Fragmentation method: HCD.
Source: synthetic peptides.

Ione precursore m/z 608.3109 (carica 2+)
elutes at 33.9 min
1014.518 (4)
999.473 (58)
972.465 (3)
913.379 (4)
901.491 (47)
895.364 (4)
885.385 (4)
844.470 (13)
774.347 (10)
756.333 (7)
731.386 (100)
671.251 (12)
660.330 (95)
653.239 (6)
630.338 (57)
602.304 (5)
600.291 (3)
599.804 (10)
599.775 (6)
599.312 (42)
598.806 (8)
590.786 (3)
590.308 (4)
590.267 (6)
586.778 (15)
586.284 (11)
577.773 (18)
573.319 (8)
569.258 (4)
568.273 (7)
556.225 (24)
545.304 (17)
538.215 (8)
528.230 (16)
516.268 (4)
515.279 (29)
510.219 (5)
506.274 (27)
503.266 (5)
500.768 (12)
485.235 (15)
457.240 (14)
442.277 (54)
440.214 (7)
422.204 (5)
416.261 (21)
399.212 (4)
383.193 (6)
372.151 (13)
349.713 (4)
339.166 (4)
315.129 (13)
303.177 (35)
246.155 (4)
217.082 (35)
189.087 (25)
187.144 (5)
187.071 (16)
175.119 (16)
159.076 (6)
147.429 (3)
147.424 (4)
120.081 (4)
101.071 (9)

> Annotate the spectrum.
175.119 y1+ +R, 442.277 y4+ +PGI, 573.319 y5+ +M, 630.338 y6+ +G, 731.386 y7+ +T, 844.470 y8+ +L, 901.491 y9+ +G, 515.279 y10++ +Q, 187.071 b2+ +GE, 315.129 b3+ +Q, 372.151 b4+ +G, 485.235 b5+ +L, 586.284 b6+ +T, 774.347 b8+ +GM, 506.274 y10-H2O++, 568.273 b6-H2O+, 569.258 b6-NH3+, 756.333 b8-H2O+, 159.076 a2+, 457.240 a5+, 101.071 imm. Q

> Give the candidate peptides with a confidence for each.
#1 GEQGLTGMPGIR | confident, 99%

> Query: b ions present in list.
b2, b3, b4, b5, b6 and b8.